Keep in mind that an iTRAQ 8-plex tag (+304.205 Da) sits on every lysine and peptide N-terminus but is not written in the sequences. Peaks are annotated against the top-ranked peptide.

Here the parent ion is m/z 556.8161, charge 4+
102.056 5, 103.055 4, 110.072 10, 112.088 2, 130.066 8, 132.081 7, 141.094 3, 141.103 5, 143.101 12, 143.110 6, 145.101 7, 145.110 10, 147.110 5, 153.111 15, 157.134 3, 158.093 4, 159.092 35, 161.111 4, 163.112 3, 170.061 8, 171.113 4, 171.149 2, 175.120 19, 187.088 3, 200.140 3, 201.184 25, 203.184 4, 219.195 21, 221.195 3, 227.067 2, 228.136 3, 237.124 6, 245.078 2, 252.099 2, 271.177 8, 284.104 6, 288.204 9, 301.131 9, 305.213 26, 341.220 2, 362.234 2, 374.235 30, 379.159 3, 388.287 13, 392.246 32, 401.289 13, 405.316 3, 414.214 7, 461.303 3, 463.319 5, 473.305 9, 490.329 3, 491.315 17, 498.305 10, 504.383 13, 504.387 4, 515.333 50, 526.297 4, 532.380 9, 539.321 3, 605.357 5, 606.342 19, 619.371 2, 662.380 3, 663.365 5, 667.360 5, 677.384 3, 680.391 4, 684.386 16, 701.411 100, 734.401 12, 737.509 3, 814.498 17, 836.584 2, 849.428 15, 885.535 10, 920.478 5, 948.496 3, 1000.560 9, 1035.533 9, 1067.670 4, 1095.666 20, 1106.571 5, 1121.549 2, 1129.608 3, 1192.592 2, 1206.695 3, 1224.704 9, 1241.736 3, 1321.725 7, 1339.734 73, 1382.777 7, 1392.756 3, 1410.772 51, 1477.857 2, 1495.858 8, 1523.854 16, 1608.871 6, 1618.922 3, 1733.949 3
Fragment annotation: 175.120 y1 +R; 288.204 y2 +L; 401.289 y3 +L; 515.333 y4 +N; 701.411 y5 +W; 814.498 y6 +I; 885.535 y7 +A; 1000.560 y8 +D; 1129.608 y9 +E; 1618.922 y11 +GK; 1733.949 y12 +N(deam); 392.246 b1 +S; 491.315 b2 +V; 606.342 b3 +N(deam); 663.365 b4 +G; 1095.666 b5 +K; 1224.704 b6 +E; 1339.734 b7 +D; 1410.772 b8 +A; 1523.854 b9 +I; 158.093 y1-NH3; 271.177 y2-NH3; 498.305 y4-NH3; 684.386 y5-NH3; 473.305 b2-H2O; 1206.695 b6-H2O; 1321.725 b7-H2O; 1392.756 b8-H2O; 463.319 a2; 1067.670 a5; 1382.777 a8; 1495.858 a9; 200.140 int. NL-CO; 227.067 int. ED-H2O; 228.136 int. NL; 245.078 int. ED; 301.131 int. WN; 341.220 int. NLL; 414.214 int. IWN; 490.329 int. GK; 605.357 int. N(deam)GK; 619.371 int. GKE; 677.384 int. KED; 734.401 int. N(deam)GKE; 102.056 imm(E); 112.088 imm(R-NH3); 159.092 imm(W); 305.213 whole tag
Putative peptide: SVN(deam)GKEDAIWNLLR
Est. probability: 0.98
Modified residues: deamidation on N3
Formula: C85[13C]14H162N26[15N]2O29
Precursor mass error: -5.4 ppm
Intensity explained: 66%
Measured neutral mass: 2223.235 Da

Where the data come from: In terms of species, the sample is from Homo sapiens. The peptides come from proteins digested with trypsin. Spectra from Q Exactive. Charge deconvolution was applied to those fragments whose charge was readable.